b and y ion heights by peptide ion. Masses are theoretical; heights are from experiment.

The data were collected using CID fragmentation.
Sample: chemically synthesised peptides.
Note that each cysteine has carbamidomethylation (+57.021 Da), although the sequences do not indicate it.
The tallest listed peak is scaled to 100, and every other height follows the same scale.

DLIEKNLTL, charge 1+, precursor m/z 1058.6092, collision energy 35
342.20	6	b3
471.24	25	b4
588.37	25	y5
599.34	17	b5
713.38	35	b6
717.41	27	y6
826.47	100	b7
830.50	11	y7
927.51	76	b8
943.58	28	y8

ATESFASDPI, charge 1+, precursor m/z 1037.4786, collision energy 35
502.25	2	y5
536.24	5	b5
607.27	12	b6
649.32	5	y6
694.30	5	b7
736.35	4	y7
809.33	100	b8
865.39	1	y8
906.38	6	b9
966.44	2	y9

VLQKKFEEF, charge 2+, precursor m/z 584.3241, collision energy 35
166.09	5	y1
213.16	16	b2
235.16	1	b4++
295.13	5	y2
341.22	9	b3
372.74	2	b6++
414.22	4	y6++
424.17	4	y3
437.26	9	b7++
469.31	100	b4
478.25	19	y7++
501.78	75	b8++
534.79	50	y8++
571.24	5	y4
597.41	6	b5
699.33	21	y5
744.48	12	b6
827.43	31	y6
873.52	33	b7
955.49	22	y7
1002.56	18	b8
1068.57	2	y8

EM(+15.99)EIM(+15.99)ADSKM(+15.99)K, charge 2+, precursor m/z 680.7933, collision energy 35
294.15	15	y2
478.23	8	y8++
509.28	62	y4
542.75	15	y9++
607.74	92	b10++
616.27	100	y10++
624.30	15	y5
695.34	23	y6
842.37	38	y7
852.31	15	b7
955.46	8	y8
1067.44	8	b9
1084.50	15	y9

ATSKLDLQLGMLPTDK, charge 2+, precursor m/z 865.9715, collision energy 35
262.14	3	y2
388.22	2	b4
429.24	5	b8++
460.24	27	y4
485.78	3	b9++
501.30	11	b5
501.77	5	y9++
514.29	3	b10++
558.31	11	y10++
573.32	17	y5
616.33	12	b6
636.36	6	b12++
672.37	3	y12++
704.36	9	y6
729.41	14	b7
735.41	18	b14++
736.41	11	y13++
761.39	24	y7
779.93	21	y14++
792.92	9	b15++
830.45	26	y15++
857.47	100	b8
874.47	11	y8
970.56	12	b9
1002.53	9	y9
1027.58	9	b10
1115.61	17	y10
1158.62	18	b11
1230.64	17	y11
1271.70	29	b12
1343.72	14	y12
1368.76	2	b13
1469.80	3	b14
1471.82	2	y13
1584.83	8	b15

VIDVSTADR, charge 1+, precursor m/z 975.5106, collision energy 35
328.19	2	b3
427.26	2	b4
462.23	1	y4
514.29	2	b5
549.26	3	y5
648.33	100	y6
763.36	3	y7

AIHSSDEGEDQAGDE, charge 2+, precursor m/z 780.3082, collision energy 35
263.09	13	y2
320.11	11	y3
391.15	31	y4
399.17	1	b8++
496.25	2	b5
519.20	13	y5
521.21	3	b10++
585.24	11	b11++
611.28	8	b6
620.76	22	b12++
634.23	37	y6
649.27	4	b13++
688.25	1	y13++
706.78	100	b14++
740.32	31	b7
744.79	5	y14++
763.27	17	y7
797.34	3	b8
820.30	7	y8
926.39	52	b9
949.34	3	y9
1041.41	20	b10
1151.40	4	y11
1169.47	48	b11
1240.51	40	b12
1297.53	12	b13

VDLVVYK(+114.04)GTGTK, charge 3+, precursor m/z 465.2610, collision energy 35
215.10	12	b2
305.18	3	y3
328.19	10	b3
353.20	11	y6++
406.23	4	y4
427.26	17	b4
434.73	32	y7++
484.26	27	y8++
526.32	6	b5
533.80	28	y9++
590.34	100	y10++
647.85	32	y11++
689.39	3	b6
705.39	3	y6
868.45	3	y7
967.52	2	y8

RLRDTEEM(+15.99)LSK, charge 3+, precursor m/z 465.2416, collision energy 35
234.14	17	y2
271.16	100	b4++
386.21	33	b6++
450.73	83	b7++
524.25	83	b8++
541.32	17	b4
580.79	100	b9++
624.31	100	b10++
853.40	17	y7

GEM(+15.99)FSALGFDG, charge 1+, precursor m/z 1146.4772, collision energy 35
334.11	1	b3
481.18	2	b4
508.24	5	y5
568.21	2	b5
579.28	6	y6
639.24	17	b6
666.31	5	y7
752.33	56	b7
809.35	24	b8
813.38	5	y8
956.42	100	b9
960.41	8	y9
1071.45	47	b10